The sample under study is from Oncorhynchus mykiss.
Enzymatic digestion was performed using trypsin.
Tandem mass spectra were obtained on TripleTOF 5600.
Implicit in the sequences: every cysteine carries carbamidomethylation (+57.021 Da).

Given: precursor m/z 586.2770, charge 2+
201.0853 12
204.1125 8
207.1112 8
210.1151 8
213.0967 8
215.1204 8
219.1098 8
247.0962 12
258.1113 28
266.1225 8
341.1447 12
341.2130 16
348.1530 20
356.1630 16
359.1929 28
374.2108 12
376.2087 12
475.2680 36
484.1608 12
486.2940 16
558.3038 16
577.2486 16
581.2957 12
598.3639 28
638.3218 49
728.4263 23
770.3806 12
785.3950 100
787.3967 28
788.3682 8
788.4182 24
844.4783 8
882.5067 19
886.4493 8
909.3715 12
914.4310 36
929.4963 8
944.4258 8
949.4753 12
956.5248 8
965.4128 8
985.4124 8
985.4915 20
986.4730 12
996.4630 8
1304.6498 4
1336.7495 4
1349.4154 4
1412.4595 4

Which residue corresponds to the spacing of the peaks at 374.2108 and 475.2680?
Observed difference: 101.0572. Matching residue: threonine (T). Residue mass: 101.0477.

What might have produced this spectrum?
- ADAEFYTAQR: good, 90%

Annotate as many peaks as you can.
- y3+, 374.2108
- y4+, 475.2680
- y5+, 638.3218
- y6+, 785.3950
- y7+, 914.4310
- y8+, 985.4915
- b3+, 258.1113
- int. AEF, 348.1530